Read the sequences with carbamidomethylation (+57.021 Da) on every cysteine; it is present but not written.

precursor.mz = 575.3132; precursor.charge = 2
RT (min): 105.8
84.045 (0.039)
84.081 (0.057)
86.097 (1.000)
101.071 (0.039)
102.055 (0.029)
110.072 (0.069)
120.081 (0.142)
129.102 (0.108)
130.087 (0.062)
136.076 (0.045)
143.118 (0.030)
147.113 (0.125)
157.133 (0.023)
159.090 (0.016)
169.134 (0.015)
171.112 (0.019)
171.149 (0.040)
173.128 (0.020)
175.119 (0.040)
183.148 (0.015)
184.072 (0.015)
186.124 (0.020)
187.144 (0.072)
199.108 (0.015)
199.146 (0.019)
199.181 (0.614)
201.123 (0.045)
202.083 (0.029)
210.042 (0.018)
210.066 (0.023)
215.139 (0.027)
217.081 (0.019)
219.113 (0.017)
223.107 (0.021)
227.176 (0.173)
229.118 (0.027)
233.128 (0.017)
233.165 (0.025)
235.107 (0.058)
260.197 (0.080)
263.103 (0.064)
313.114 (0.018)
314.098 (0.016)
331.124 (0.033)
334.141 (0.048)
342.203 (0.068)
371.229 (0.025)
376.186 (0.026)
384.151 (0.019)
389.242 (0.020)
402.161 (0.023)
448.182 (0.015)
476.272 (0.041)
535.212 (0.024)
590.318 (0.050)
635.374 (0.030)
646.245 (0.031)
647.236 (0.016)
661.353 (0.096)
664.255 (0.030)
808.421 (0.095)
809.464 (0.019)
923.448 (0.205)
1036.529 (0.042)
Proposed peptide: LLDFANSEIK
ID confidence: very strong, 99%
PTMs: none
Theoretical neutral mass: 1148.6077 Da
Mass error: +3.6 ppm
Bonds covered: 9 of 9
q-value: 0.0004
Precursor neutral mass: 1148.612 Da
Order not shown by the fragments: none
Matched peaks:
84.05 imm(E-H2O)
84.08 imm(K-NH3)
86.10 imm(L/I)
102.06 imm(E)
120.08 imm(F)
129.10 y1-H2O
130.09 y1-NH3
147.11 y1
184.07 int NS-H2O
199.18 a2
201.12 int LD-CO
202.08 int NS
217.08 int SE
219.11 int FA
227.18 b2
229.12 int LD
235.11 int DF-CO
260.20 y2
263.10 int DF
313.11 int NSE-H2O
331.12 int NSE
334.14 int DFA
342.20 b3
371.23 y3-H2O
376.19 int LDF
389.24 y3
402.16 int ANSE
448.18 int DFAN
476.27 y4
590.32 y5
661.35 y6
808.42 y7
923.45 y8
1036.53 y9

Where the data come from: Species listed for the study: Caenorhabditis elegans and Homo sapiens. Proteolytic enzyme: trypsin. Acquisition details: instrument Q Exactive HF, fragmentation HCD.